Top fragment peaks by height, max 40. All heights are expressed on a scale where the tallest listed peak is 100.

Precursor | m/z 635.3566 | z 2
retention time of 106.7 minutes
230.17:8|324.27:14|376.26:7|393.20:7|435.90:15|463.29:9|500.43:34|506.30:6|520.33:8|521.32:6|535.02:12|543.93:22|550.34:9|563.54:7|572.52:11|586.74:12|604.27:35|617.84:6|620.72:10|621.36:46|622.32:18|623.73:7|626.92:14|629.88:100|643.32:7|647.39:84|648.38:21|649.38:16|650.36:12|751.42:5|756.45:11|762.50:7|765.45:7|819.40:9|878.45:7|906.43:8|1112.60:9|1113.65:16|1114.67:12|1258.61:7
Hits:
1. [+229.1629]-YLDESGK[+229.1629] | 90%
Modifications: a TMT 6/10/11-plex tag on the N-terminus and a TMT 6/10/11-plex tag on K7 | Error: -2.5 ppm | Intensity explained: 15% | Backbone bonds with an ion: 5 of 6 | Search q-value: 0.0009 | Order not fixed by the main ion series: S5-G6
Peaks accounted for: 376.26 = y1 | 520.33 = y3 | 393.20 = b1 | 506.30 = b2 | 621.36 = b3 | 819.40 = b5-H2O | 622.32 = b3 isotope

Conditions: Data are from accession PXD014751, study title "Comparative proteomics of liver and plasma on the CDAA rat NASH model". This sample is of Rattus norvegicus origin. Rats were fed a choline-deficient L-amino acid-defined (CDAA) diet with cholesterol to induce NASH or a choline-supplemented (CSAA) control diet, and liver and plasma were profiled by TMT proteomics at 12 weeks to find fibrosis-predictive plasma biomarkers. Healthy and diseased animals were distributed equally across TMT plexes, and the results were integrated with liver RNA-Seq and histology. Recorded for this sample: strain: Han Wistar (RjHan:WI); time: 12 weeks on diet; diet: CDAA and CSAA animals mixed in one TMT plex. Protein cleavage by trypsin. Note that the data were acquired on Orbitrap Fusion Lumos with CID fragmentation. Fragment m/z values are accurate only to about 0.5.